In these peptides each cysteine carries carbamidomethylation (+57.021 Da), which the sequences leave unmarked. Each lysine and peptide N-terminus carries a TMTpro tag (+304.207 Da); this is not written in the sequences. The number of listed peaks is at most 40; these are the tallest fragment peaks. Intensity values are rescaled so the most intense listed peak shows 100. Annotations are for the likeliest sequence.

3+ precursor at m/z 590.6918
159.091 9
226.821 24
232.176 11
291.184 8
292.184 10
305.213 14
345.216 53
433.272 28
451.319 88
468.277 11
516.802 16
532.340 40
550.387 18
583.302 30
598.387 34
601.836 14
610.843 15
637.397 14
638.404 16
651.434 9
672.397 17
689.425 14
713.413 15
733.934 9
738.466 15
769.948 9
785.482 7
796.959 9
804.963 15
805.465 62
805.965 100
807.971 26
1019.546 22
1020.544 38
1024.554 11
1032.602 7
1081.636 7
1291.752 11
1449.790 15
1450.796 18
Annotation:
y1 +K 451.319
y2 +V 550.387
y3 +T 651.434
y4 +S 738.466
y7 +ITE 1081.636
b3 +RLD 689.425
b3²⁺ 345.216
b6 +ITE 1032.602
b6²⁺ 516.802
b8²⁺ +ST 610.843
b3-NH3 672.397
b4-NH3 785.482
b8-H2O²⁺ 601.836
cleaved tag 305.213
What it could be:
1. RLDITESTVK - 99%
PTMs: only the fixed ones
Molecular formula: C65[13C]14H138N16[15N]4O24
Calculated mass: 1769.0544 Da
Precursor mass error: -0.5 ppm
Matched intensity: 33%
Residues the ladder does not order: R1-D3, I4-E6

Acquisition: Peptides were produced with trypsin as the protease. Acquisition was done on Orbitrap Fusion Lumos.